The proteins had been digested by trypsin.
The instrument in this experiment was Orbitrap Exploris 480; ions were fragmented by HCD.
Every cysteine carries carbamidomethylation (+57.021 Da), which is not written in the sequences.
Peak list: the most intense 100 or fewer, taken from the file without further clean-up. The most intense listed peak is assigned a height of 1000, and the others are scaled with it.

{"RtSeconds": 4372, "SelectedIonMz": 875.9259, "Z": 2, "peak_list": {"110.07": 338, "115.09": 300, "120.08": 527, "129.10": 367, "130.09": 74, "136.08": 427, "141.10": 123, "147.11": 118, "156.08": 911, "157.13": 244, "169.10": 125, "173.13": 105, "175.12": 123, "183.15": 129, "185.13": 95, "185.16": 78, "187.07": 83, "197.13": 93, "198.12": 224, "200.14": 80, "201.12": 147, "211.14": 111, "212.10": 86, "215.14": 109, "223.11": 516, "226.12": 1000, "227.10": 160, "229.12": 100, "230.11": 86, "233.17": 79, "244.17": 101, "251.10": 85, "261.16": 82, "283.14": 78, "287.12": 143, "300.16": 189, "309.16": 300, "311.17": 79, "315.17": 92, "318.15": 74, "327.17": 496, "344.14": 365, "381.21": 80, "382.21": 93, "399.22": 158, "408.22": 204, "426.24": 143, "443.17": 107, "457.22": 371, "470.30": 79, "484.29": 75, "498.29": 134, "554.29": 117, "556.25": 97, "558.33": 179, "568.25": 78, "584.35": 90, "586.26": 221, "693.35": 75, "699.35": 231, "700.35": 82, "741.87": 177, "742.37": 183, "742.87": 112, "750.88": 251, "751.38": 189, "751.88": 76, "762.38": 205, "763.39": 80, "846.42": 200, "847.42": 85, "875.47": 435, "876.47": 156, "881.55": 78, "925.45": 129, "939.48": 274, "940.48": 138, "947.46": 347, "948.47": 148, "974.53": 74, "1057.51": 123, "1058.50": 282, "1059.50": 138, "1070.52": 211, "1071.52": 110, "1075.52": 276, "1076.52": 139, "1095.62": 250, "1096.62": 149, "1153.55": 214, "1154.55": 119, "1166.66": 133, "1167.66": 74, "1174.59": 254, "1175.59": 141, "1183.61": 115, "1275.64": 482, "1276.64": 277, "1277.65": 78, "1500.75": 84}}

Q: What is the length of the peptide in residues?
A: 15 amino acid residues.

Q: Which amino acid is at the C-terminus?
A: The residue is histidine (H).

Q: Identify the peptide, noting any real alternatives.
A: SYPQTVQTFLELGMH - confident

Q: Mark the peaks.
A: 156.08 is y1, 287.12 is y2, 344.14 is y3, 457.22 is y4, 586.26 is y5, 699.35 is y6, 846.42 is y7, 947.46 is y8, 1075.52 is y9, 1174.59 is y10, 1275.64 is y11, 1500.75 is y13, 750.88 is y13++, 251.10 is b2, 568.25 is y5-H2O, 1057.51 is y9-H2O, 1058.50 is y9-NH3, 693.35 is y12-H2O++, 741.87 is y13-H2O++, 742.37 is y13-NH3++, 223.11 is a2, 173.13 is internal TV-CO, 198.12 is internal PQ-CO, 201.12 is internal TV, 212.10 is internal QT-H2O, 226.12 is internal PQ, 230.11 is internal QT, 233.17 is internal FL-CO, 261.16 is internal FL, 300.16 is internal ELG, 309.16 is internal PQT-H2O, 327.17 is internal PQT, 426.24 is internal PQTV, 554.29 is internal PQTVQ, 110.07 is imm H, 120.08 is imm F, 136.08 is imm Y, 700.35 is y6 M+1, 742.87 is y13-NH3++ M+1, 751.38 is y13++ M+1, 751.88 is y13++ M+2, 847.42 is y7 M+1, 948.47 is y8 M+1, 1059.50 is y9-NH3 M+1, 1076.52 is y9 M+1, 1175.59 is y10 M+1, 1276.64 is y11 M+1, 1277.65 is y11 M+2

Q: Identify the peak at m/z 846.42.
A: The ion y7 gives the peak at m/z 846.42; it corresponds to the last 7 residues (FLELGMH), charge 1+.

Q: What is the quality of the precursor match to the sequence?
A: m/z (calc) = 875.9271; error = -1.3 ppm.

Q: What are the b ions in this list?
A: b2.

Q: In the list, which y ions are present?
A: y1, y2, y3, y4, y5, y6, y7, y8, y9, y10, y11 and y13.